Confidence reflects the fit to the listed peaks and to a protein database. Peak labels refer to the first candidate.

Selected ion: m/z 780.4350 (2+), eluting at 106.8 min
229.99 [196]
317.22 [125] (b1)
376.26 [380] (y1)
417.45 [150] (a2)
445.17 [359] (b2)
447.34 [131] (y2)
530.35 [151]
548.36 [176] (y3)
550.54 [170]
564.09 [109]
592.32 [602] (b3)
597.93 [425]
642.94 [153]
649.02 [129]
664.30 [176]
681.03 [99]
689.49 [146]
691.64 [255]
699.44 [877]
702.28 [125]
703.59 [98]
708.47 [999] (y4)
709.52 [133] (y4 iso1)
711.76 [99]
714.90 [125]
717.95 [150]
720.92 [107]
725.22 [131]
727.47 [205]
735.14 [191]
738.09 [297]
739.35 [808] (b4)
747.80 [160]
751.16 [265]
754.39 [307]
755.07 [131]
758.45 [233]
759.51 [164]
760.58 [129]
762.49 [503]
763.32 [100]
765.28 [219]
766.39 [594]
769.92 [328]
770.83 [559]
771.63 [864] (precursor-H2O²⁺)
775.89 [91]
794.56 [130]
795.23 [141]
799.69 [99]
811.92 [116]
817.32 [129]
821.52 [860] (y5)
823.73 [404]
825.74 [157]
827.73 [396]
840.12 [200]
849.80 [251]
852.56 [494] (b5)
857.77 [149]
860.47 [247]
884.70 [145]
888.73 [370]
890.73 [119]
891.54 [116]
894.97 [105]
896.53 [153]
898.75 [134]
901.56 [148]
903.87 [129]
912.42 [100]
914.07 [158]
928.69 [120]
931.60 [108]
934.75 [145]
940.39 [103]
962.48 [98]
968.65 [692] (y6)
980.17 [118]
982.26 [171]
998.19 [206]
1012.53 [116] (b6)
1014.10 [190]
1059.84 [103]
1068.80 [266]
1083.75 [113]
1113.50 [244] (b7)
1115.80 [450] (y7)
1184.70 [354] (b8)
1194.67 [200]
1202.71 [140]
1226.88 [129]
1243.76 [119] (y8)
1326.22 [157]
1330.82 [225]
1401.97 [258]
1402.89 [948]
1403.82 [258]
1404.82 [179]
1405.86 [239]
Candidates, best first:
1) [+229.1629]-SQFFIC[+57.0215]TAK[+229.1629]: 99%
PTMs: a TMT 6/10/11-plex tag on the N-terminus, carbamidomethylation on C6 and a TMT 6/10/11-plex tag on K9; Monoisotopic mass: 1558.8583 Da; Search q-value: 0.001; Precursor neutral mass: 1558.855 Da; Cleavage: one end was not made by the enzyme; Stretches of unproven order: none

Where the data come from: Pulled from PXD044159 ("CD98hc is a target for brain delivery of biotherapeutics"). Organism: Homo sapiens. Enzyme: trypsin. Acquisition details: instrument Orbitrap Fusion, fragmentation CID. Low-resolution MS/MS; allow 0.5 m/z on fragment masses.